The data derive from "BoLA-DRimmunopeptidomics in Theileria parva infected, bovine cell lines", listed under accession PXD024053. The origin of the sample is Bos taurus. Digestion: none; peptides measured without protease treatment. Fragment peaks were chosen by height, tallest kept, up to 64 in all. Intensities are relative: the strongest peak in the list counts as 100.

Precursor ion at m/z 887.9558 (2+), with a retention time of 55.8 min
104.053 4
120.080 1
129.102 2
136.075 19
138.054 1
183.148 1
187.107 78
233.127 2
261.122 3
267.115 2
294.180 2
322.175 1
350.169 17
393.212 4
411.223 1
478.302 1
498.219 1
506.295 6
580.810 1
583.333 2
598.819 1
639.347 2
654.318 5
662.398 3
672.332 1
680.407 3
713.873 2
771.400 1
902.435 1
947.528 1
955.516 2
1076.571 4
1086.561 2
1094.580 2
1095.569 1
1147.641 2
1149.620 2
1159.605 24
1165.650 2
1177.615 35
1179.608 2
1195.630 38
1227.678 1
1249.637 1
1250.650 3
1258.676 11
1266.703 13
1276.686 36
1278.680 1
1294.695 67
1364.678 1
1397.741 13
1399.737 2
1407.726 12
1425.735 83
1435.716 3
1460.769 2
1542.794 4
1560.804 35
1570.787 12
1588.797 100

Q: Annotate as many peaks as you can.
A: imm M = 104.053; imm Y = 136.075; y2 = 187.107; internal-YP-CO = 233.127; internal-YP = 261.122; b3-H2O = 322.175; y3 = 350.169; b4-H2O = 393.212; b4 = 411.223; b5-H2O = 506.295; b6-H2O = 662.398; b6 = 680.407; b9-H2O = 947.528; b10-H2O = 1076.571; b10 = 1094.580; b11-H2O = 1177.615; b11 = 1195.630; a12 = 1266.703; b12-H2O = 1276.686; b12 = 1294.695; y12 = 1364.678; a13 = 1397.741; b13-H2O = 1407.726; b13 = 1425.735; y13 = 1435.716; a14 = 1560.804; b14-H2O = 1570.787; b14 = 1588.797

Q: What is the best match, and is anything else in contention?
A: EPIAIRPTSETVMYPA [very strong]

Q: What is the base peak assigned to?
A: The peak at m/z 1588.797 is assigned to b14, which represents the first 14 residues (EPIAIRPTSETVMY), charge 1+.

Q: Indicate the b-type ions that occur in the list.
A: b4, b6, b10, b11, b12, b13 and b14.

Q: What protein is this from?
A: Bifunctional glutamate/proline--tRNA ligase (EPRS1, A0AAA9TMZ2), residues 1120 to 1135.